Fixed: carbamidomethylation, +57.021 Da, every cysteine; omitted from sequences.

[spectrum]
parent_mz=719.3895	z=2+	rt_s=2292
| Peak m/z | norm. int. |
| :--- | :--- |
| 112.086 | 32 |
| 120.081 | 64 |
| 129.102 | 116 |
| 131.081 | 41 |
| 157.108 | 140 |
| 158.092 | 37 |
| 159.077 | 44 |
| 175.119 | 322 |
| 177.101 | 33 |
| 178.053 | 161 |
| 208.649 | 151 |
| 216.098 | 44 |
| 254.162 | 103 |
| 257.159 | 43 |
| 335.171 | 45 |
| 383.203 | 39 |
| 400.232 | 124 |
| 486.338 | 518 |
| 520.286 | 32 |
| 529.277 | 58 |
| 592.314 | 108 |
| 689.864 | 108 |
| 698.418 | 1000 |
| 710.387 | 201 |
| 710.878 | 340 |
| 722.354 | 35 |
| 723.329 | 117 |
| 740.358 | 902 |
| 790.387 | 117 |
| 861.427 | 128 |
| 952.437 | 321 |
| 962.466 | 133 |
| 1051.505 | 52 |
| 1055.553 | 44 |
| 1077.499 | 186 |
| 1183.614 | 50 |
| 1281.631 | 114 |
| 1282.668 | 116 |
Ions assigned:
- 175.12: y1+
- 486.34: y4+
- 698.42: y6+
- 254.16: b2+
- 383.20: b3+
- 740.36: b6+
- 952.44: b8+
- 1051.51: b9+
- 157.11: y1-H2O+
- 158.09: y1-NH3+
- 257.16: y2-NH3+
- 722.35: b6-H2O+
- 723.33: b6-NH3+
- 710.39: precursor-H2O++
- 710.88: precursor-NH3++
- 112.09: R-NH3 immonium
Peptide call: RPELEDPDVLVR [99%]
Modifications: none; Elemental formula: C62H104N18O21; Mass error: +1.5 ppm; Matched intensity: 68%; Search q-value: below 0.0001; Protein's organism: Amycolatopsis mediterranei; Order taken from the database: R1-P2, L4-D6, P7-D8, L10-V11
Likely also present: SAGFDTANFEGPAR, charge 2, m/z 720.33; its peaks: b2+ 159.08, b3+ 216.10, y4+ 400.23, y7+ 790.39, y9+ 962.47, y10+ 1077.50

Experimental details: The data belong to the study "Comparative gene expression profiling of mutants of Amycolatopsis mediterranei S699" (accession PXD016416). The sample is from Amycolatopsis mediterranei S699. The sample: material: cells. Protease: trypsin. MS/MS acquired on Q Exactive.